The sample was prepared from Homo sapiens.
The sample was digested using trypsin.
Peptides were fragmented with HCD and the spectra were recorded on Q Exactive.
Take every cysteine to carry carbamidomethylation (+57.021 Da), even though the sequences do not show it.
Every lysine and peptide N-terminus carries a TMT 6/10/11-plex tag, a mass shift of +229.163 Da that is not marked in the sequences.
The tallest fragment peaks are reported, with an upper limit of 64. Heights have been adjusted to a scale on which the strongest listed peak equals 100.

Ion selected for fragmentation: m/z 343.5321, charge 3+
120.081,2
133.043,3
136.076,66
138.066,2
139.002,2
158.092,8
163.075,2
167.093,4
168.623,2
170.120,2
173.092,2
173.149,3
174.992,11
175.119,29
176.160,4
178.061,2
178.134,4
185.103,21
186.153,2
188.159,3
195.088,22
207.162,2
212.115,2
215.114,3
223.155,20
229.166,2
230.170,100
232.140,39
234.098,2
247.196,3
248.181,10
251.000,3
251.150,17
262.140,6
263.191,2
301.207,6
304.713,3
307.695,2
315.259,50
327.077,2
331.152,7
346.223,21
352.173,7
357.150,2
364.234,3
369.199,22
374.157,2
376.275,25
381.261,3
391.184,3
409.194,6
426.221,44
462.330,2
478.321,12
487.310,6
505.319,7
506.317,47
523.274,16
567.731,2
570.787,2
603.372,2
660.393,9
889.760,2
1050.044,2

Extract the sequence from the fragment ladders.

From precursor m/z 343.5321 and charge 3+, the neutral mass comes to 1027.574 Da.

y series, read from the C-terminus, beginning at water plus a proton (19.018):
y1 175.119: +156.101 = R
y2 232.140: +57.021 = G
y3 369.199: +137.059 = H
y4 426.221: +57.022 = G
y5 523.274: +97.053 = P
Spacing between the final y ion and MH+: 505.31 = possibly L/I + Y, after taking off the terminal +229.16

b series (read from the N-terminus; start 1.007, a proton):
b2 506.317: +505.310 = possibly L/I + Y, after taking off the terminal +229.16
b3 603.372: +97.055 = P
b4 660.393: +57.021 = G
Difference between MH+ less water and the last b ion: 350.18 = a gap (residues unknown)

Combined: <gap 505.310>PGHGR. These steps give only the mass of each gap.

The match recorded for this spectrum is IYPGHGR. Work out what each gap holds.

The gap of 505.310 is (+229.16)-IY, calculated 505.310.
Its calculated mass is 1027.577 Da, and the precursor gives 1027.574.

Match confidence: 99%
Fragment assignments:
m/z 136.076: Imm-Y
m/z 158.092: y1-NH3
m/z 167.093: int(GH-CO)
m/z 175.119: y1
m/z 185.103: y3++
m/z 195.088: int(GH)
m/z 215.114: y2-NH3
m/z 230.170: tag ion
m/z 232.140: y2
m/z 262.140: y5++
m/z 315.259: a1
m/z 352.173: y3-NH3
m/z 369.199: y3
m/z 409.194: y4-NH3
m/z 426.221: y4
m/z 478.321: a2
m/z 506.317: b2
m/z 523.274: y5
m/z 603.372: b3
m/z 660.393: b4